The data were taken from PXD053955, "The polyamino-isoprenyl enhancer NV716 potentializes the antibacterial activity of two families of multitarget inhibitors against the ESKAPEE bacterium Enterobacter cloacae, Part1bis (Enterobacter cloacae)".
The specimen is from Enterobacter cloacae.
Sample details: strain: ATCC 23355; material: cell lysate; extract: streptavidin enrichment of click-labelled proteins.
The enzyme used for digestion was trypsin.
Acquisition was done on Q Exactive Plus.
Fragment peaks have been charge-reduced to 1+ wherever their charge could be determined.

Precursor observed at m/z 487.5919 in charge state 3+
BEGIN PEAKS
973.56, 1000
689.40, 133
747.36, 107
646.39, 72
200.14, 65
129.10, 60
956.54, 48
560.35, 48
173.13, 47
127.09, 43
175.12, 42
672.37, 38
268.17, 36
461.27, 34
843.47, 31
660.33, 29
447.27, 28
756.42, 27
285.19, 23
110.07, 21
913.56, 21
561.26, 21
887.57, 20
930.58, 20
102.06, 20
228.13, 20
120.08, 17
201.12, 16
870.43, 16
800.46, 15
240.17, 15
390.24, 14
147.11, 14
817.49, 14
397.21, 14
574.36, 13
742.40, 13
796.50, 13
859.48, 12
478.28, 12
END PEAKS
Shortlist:
  AGKAETEEAIAAATK, probability 0.90
Modified residues: none
Molecular formula: C61H105N17O24
Precursor error: +1.4 ppm
Matched intensity: 8%
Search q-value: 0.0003
Observed mass: 1459.754 Da
Annotation: y(1)-H2O 129.10, y(5) 461.27, y(8)-H2O 756.42, immonium E 102.06, y(4) 390.24, y(1) 147.11, y(6) 574.36